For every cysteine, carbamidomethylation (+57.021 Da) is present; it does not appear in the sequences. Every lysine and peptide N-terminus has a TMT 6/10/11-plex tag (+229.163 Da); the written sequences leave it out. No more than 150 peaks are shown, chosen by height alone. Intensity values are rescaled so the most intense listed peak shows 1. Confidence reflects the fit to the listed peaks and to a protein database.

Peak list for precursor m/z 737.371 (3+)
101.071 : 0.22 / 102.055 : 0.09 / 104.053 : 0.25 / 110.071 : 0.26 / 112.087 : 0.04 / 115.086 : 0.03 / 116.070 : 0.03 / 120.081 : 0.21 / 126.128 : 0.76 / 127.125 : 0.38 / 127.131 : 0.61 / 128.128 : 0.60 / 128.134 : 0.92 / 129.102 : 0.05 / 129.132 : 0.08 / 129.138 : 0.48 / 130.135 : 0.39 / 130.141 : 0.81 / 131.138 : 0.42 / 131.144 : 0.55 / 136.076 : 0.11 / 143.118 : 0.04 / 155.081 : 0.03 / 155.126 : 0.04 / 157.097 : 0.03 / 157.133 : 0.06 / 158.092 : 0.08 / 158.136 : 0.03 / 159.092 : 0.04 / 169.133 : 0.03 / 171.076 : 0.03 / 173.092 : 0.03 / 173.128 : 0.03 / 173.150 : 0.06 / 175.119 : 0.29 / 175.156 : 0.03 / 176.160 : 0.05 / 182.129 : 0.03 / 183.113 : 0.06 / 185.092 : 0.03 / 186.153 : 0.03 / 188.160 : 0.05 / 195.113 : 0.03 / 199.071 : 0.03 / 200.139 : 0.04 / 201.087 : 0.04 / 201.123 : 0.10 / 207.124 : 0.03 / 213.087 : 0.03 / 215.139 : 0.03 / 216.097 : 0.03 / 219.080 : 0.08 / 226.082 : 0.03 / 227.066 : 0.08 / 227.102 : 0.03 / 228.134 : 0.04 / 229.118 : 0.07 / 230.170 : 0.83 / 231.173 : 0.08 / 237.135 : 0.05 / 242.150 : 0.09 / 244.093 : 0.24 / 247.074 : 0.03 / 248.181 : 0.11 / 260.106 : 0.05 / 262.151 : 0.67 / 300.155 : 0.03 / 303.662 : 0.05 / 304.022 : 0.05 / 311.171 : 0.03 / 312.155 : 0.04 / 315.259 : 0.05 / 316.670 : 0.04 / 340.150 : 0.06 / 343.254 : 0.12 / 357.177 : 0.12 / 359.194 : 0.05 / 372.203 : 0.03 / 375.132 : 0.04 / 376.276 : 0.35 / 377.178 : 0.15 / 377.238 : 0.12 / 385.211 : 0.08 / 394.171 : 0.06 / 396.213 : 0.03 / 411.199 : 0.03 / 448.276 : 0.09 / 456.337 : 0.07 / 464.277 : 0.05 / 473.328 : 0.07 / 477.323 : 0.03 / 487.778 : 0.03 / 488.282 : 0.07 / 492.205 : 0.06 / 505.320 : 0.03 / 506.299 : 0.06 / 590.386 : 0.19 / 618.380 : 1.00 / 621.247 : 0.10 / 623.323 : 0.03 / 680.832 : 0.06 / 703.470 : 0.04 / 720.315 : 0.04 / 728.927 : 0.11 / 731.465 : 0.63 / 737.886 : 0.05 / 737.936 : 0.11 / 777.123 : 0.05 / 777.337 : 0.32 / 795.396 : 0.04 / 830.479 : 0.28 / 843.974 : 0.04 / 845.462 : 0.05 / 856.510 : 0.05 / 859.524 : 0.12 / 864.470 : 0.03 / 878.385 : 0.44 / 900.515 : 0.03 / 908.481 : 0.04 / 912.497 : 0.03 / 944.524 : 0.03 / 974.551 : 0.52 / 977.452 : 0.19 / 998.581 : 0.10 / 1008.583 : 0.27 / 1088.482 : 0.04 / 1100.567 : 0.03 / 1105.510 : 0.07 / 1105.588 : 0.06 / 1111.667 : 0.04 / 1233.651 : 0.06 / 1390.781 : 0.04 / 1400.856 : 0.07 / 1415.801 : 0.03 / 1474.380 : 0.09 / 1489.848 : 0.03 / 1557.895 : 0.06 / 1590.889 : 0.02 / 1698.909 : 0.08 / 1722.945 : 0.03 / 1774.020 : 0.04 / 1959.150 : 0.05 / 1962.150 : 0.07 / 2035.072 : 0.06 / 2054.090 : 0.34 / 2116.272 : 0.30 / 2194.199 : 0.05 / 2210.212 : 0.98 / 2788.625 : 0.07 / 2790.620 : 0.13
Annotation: y1+ = 175.119; y2+ = 262.151; y3+ = 377.178; y4+ = 492.205; y5+ = 621.247; y6+ = 720.315; y7+ = 777.337; y8+ = 878.385; y9+ = 977.452; y10+ = 1105.510; b1+ = 377.238; b2+ = 448.276; b4+ = 618.380; b5+ = 731.465; b6+ = 859.524; b7+ = 974.551; b8+ = 1105.588; b9+ = 1233.651; y1-NH3+ = 158.092; y10-NH3+ = 1088.482; a4+ = 590.386; a5+ = 703.470; AGL internal = 242.150; LQD internal = 357.177; QDM internal = 375.132; imm Q = 101.071; imm E = 102.055; imm M = 104.053; imm R-NH3 = 112.087; imm F = 120.081; whole tag = 230.170; tag reporter = 126.128; tag reporter = 127.125; tag reporter = 127.131; tag reporter = 128.128; tag reporter = 128.134; tag reporter = 129.132; tag reporter = 129.138; tag reporter = 130.135; tag reporter = 130.141; tag reporter = 131.138; tag reporter = 131.144; whole tag isotope = 231.173
Potential peptides:
- FAGLLQDMQVTGVEDDSR, probability 99%
Elemental formula: C91[13C]4H153N24[15N]O33S | Theoretical neutral mass: 2209.0888 Da | From protein: Protein CLEC16A (CLEC16A, Q2KHT3) | Residues: 751-768 | Protein's organism: Homo sapiens | Observed mass: 2209.091 Da

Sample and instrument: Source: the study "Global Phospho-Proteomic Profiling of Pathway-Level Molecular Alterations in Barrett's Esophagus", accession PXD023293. This sample is of Homo sapiens origin. Sample conditions: material: esophageal biopsy; multiplexed: Barrett's esophagus, paired adjacent normal and non-Barrett's control biopsies. Enzyme: trypsin. Data were collected on Q Exactive HF-X. Charge deconvolution was applied to those fragments whose charge was readable.